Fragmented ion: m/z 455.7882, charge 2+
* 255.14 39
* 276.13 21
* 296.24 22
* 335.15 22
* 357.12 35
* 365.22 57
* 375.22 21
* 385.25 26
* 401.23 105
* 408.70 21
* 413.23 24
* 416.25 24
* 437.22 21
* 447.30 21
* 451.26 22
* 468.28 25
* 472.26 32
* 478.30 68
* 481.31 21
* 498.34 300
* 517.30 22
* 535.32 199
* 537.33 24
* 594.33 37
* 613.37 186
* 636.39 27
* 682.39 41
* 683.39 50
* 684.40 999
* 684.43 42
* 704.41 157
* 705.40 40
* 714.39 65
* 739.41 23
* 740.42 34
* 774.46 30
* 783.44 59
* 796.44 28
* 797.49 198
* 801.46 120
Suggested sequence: IIADLIPR (0.99)
Intensity explained: 53% | Taxon: Caulobacter vibrioides | Specificity: one end was not made by the enzyme | Residues the ladder does not order: L5-R8
Fragment annotation: 684.40 (y6), 498.34 (y4), 797.49 (y7), 613.37 (y5), 255.14 (y2-NH3), 481.31 (y4-NH3)

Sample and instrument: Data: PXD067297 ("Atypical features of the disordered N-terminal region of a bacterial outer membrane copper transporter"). Derived from Caulobacter vibrioides NA1000. Sample conditions: strain: NA1000; medium: PYE. The proteins were cleaved with trypsin. Spectra from timsTOF Pro.